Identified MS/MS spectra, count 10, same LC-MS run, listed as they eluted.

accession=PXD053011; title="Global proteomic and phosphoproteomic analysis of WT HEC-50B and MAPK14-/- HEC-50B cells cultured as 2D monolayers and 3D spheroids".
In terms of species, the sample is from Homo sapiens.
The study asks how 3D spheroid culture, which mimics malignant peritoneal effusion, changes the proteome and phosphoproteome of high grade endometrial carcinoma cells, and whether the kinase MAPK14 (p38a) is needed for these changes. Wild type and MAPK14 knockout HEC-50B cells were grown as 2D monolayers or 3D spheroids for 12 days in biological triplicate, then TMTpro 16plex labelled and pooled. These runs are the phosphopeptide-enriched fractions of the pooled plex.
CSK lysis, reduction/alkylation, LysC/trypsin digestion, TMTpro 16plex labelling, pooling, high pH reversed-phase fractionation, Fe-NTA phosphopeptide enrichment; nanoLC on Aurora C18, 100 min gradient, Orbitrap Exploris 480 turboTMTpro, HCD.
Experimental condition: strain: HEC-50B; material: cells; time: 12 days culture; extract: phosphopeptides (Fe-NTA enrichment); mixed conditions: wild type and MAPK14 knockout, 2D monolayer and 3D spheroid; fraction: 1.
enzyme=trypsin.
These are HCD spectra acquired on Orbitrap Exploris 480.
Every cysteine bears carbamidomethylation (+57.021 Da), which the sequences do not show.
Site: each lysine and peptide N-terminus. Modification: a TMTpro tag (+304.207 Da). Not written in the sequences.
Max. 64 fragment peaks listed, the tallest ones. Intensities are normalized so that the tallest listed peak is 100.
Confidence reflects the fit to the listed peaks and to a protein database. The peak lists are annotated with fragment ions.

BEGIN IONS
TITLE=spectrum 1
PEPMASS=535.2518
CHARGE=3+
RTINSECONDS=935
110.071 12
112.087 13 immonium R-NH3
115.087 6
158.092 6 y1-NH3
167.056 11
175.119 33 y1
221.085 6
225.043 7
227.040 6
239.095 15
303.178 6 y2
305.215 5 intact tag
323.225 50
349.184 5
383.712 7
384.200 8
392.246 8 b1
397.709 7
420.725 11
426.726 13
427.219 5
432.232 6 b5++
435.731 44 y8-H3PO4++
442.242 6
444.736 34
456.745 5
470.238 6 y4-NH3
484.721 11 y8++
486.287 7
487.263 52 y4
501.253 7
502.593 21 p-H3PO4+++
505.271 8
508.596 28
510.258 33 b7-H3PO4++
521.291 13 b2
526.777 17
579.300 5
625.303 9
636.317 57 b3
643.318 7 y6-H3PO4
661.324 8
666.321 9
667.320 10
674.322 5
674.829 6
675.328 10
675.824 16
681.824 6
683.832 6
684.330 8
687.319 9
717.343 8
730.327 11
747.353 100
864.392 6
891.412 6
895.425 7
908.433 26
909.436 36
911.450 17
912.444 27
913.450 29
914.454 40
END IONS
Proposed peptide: SEDARSS[Phospho]PSQR
Estimated confidence: 85%
Could also be: SEDARS[Phospho]SPSQR (confidence 15%)
The peaks do not settle the modification site.
Neutral mass: 1602.734 Da
Order not shown by the fragments: A4-R5, S6-S7, P8-S9

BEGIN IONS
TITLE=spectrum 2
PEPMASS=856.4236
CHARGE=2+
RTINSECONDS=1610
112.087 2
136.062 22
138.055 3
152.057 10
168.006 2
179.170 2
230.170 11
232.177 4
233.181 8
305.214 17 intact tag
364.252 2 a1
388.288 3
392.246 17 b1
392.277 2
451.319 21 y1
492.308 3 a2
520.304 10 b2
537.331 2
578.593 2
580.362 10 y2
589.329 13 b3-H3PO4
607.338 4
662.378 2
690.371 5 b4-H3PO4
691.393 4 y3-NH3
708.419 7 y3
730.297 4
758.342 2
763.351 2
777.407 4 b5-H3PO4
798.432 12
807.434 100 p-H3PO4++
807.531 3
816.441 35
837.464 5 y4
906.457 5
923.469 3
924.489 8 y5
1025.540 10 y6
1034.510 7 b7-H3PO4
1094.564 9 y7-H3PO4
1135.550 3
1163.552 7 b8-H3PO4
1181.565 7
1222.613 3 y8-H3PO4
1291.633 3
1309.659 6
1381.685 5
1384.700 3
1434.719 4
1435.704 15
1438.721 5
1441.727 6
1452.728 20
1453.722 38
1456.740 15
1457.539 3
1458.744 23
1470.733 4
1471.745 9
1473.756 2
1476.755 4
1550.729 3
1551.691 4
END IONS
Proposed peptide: SQS[Phospho]TSEQEK
Estimated confidence: 85%
Could also be: SQST[Phospho]SEQEK (confidence 10%)
The peaks do not settle the modification site.
Neutral mass: 1710.833 Da
Order not shown by the fragments: none

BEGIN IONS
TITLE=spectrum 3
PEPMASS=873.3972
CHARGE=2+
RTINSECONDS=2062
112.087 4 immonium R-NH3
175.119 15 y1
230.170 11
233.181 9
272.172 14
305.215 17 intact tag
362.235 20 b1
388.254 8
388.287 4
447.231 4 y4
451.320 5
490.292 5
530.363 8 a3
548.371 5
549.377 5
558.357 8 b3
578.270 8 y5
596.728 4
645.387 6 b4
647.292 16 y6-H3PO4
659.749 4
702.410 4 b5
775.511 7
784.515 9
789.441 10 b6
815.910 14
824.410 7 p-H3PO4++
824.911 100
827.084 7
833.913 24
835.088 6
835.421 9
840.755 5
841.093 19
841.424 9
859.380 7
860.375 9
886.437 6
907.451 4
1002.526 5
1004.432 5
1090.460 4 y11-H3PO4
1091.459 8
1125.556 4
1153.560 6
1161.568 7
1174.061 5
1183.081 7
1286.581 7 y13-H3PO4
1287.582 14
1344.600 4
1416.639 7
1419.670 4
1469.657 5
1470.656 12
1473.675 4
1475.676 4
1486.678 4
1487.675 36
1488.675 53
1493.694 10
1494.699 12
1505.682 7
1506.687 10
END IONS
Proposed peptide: GPVSGSPDS[Phospho]MNASR
Estimated confidence: 98%
Neutral mass: 1744.780 Da
Order not shown by the fragments: P2-V3, P7-S9, N11-S13

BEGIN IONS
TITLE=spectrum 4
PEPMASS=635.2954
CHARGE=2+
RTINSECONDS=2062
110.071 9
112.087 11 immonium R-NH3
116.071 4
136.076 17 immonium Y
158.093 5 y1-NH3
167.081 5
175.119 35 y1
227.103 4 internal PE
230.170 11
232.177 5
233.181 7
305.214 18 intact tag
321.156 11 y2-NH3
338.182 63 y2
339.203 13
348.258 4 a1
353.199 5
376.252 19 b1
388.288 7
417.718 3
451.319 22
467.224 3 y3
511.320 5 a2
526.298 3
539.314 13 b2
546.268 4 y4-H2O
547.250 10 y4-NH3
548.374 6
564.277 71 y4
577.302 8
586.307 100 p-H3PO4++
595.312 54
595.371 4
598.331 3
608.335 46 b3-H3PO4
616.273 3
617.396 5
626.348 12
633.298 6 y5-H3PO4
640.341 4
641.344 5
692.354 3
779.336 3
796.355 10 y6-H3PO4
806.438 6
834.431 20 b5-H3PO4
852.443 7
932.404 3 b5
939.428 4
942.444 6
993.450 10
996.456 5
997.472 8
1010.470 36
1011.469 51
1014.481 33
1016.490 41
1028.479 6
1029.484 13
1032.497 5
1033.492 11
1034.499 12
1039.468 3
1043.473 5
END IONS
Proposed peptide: AYS[Phospho]PEYR
Estimated confidence: 99%
Neutral mass: 1268.576 Da
Order not shown by the fragments: none

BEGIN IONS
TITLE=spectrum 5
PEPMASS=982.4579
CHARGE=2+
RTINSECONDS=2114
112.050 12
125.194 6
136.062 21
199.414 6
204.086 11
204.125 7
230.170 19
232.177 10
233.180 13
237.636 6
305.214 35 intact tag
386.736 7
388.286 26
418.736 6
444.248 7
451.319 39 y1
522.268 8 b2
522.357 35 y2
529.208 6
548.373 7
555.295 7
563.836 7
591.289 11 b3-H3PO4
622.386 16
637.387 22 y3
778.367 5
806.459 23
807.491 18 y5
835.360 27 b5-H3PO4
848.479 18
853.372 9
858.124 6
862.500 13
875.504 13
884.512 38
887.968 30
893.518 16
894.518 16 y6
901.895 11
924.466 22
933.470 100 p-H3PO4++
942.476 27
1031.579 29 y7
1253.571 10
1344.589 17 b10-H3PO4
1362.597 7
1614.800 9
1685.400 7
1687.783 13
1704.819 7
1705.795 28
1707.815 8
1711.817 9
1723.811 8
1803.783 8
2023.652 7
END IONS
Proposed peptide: GCS[Phospho]EDHSGLDAK
Estimated confidence: 99%
Neutral mass: 1962.901 Da
Order not shown by the fragments: G1-C2, S3-D5, G8-L9

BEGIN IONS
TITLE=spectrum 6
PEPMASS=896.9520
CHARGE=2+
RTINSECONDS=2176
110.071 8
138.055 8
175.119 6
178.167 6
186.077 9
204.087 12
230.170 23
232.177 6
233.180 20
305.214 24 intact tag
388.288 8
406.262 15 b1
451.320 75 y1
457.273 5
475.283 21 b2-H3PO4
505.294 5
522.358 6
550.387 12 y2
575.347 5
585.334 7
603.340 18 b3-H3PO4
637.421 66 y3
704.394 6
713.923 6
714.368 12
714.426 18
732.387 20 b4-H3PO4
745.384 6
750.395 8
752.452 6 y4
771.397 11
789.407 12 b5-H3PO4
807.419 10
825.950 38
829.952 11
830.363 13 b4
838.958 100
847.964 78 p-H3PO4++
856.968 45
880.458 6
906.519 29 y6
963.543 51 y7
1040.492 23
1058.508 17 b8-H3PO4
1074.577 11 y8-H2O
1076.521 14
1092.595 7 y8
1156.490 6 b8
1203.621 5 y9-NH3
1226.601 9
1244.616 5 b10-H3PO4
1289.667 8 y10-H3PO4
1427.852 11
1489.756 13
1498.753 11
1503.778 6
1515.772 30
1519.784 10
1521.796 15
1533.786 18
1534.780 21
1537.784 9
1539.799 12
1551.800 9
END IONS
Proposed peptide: TS[Phospho]QEGPGDSVK
Estimated confidence: 99%
Neutral mass: 1791.889 Da
Order not shown by the fragments: S2-Q3, P6-G7

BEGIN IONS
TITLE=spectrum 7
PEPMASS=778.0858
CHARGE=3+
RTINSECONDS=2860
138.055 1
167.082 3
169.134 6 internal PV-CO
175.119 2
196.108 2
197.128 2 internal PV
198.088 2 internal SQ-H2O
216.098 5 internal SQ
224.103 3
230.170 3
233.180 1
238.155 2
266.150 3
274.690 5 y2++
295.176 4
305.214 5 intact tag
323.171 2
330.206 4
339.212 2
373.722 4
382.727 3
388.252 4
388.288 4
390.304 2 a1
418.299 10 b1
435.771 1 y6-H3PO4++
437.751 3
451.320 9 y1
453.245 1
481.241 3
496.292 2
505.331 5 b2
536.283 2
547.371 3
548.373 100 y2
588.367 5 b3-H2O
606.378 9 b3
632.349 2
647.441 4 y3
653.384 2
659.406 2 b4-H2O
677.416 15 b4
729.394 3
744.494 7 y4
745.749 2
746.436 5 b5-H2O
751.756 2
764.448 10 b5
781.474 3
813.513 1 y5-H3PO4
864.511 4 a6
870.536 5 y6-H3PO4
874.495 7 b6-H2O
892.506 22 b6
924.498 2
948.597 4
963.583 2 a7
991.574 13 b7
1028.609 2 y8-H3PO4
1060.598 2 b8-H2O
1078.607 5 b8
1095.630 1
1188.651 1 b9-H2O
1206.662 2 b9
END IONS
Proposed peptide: ISTASQVSQGTGS[Phospho]PVPK
Estimated confidence: 99%
Neutral mass: 2331.236 Da
Order not shown by the fragments: G10-S13

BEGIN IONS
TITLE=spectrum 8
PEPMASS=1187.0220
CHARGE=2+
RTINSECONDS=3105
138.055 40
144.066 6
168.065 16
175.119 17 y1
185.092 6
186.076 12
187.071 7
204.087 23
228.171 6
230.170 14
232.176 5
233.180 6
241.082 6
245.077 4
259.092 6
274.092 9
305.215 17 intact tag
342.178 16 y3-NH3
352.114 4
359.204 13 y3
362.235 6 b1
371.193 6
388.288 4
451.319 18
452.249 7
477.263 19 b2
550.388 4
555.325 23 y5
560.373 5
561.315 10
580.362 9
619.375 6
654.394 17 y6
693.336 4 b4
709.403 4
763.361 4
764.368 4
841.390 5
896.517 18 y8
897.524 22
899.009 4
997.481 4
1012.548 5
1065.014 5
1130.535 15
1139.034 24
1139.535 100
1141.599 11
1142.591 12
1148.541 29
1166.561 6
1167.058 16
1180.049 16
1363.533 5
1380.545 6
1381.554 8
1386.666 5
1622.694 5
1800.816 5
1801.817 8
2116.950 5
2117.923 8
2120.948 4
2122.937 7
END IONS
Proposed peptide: GDSES[Phospho]EEDEDLEVPVPSR
Estimated confidence: 85%
Could also be: none of these (confidence 15%)
Neutral mass: 2372.029 Da
Order not shown by the fragments: S3-E4, S5-D10, L11-E12, P14-V15, P16-S17

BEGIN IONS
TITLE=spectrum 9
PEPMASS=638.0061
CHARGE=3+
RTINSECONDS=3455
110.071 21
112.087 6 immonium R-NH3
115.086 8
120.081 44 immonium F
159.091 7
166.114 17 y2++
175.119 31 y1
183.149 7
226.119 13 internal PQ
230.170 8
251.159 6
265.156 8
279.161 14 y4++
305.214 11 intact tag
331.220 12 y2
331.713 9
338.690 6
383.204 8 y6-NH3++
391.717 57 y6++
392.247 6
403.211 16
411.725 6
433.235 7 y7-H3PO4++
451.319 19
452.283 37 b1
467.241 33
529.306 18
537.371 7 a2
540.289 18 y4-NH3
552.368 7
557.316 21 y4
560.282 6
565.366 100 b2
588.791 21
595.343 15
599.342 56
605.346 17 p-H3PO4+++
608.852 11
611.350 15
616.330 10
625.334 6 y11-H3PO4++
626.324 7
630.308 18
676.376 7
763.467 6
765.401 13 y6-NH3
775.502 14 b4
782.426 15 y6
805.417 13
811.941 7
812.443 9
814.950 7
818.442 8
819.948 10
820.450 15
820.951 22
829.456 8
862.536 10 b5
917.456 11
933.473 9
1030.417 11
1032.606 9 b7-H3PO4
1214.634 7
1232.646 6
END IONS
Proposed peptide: FLPISST[Phospho]PQPERR
Estimated confidence: 95%
Neutral mass: 1910.996 Da
Order not shown by the fragments: P3-I4, S6-T7, P8-Q9, P10-E11

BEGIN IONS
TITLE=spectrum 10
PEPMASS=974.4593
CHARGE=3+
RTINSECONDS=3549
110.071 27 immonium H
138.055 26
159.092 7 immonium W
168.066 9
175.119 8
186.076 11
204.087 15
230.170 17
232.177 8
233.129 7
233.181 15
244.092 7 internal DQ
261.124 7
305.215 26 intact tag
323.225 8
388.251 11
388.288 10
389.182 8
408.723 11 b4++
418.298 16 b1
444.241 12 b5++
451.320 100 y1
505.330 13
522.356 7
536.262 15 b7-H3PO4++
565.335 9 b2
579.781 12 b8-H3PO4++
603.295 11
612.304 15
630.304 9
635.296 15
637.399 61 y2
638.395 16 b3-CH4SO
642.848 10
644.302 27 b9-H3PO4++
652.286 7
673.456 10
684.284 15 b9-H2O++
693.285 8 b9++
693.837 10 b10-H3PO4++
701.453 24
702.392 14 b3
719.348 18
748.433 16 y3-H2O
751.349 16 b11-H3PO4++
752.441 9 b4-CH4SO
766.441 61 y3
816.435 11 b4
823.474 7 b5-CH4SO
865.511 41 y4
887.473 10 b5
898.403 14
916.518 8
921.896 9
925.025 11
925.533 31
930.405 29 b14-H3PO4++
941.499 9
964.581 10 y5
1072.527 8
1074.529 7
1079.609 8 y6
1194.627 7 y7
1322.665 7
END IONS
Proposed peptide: LM[Oxidation]HNAS[Phospho]DSEVDQDDVVEWK
Estimated confidence: 90%
Could also be: LM[Oxidation]HNASDS[Phospho]EVDQDDVVEWK (confidence 5%)
The peaks do not settle the modification site.
Neutral mass: 2920.356 Da
Order not shown by the fragments: S6-E9, V10-Q12